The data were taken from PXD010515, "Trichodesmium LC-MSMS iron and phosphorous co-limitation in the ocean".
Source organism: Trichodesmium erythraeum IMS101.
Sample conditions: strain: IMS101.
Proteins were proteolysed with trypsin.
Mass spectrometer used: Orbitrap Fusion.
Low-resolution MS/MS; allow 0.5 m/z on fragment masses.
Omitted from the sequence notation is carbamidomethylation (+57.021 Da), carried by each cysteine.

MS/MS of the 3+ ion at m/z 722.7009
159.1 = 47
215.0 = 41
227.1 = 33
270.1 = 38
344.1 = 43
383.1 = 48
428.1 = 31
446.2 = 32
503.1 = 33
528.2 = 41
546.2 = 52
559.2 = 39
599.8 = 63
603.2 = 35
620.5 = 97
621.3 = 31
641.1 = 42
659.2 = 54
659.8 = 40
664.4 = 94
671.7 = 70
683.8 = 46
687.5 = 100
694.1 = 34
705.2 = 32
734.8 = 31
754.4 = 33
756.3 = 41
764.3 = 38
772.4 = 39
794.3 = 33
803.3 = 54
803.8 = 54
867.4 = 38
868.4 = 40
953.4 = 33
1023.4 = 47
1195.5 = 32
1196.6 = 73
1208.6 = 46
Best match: LEPGDWFIANNHIIYHAR
Assignment confidence: high, 90%
PTMs: none
Chemical formula: C101H144N28O26
Calculated monoisotopic mass: 2165.0807 Da
Precursor error: +0.1 ppm
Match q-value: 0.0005
Species: Trichodesmium erythraeum
Order not fixed by the main ion series: L1-W6, F7-I8, A9-N10, N11-H12, H16-R18
Peak identities:
159.1 = 47 "immonium W"
215.0 = 41 "a2"
227.1 = 33 "?"
270.1 = 38 "?"
344.1 = 43 "?"
383.1 = 48 "y3"
428.1 = 31 "?"
446.2 = 32 "?"
503.1 = 33 "?"
528.2 = 41 "y4-H2O"
546.2 = 52 "y4"
559.2 = 39 "?"
599.8 = 63 "?"
603.2 = 35 "?"
620.5 = 97 "b11-H2O^2"
621.3 = 31 "?"
641.1 = 42 "?"
659.2 = 54 "y5"
659.8 = 40 "?"
664.4 = 94 "?"
671.7 = 70 "?"
683.8 = 46 "?"
687.5 = 100 "?"
694.1 = 34 "?"
705.2 = 32 "?"
734.8 = 31 "y12^2"
754.4 = 33 "b13^2 or y6-H2O"
756.3 = 41 "?"
764.3 = 38 "?"
772.4 = 39 "y6"
794.3 = 33 "?"
803.3 = 54 "?"
803.8 = 54 "?"
867.4 = 38 "?"
868.4 = 40 "?"
953.4 = 33 "?"
1023.4 = 47 "y8"
1195.5 = 32 "?"
1196.6 = 73 "?"
1208.6 = 46 "y10"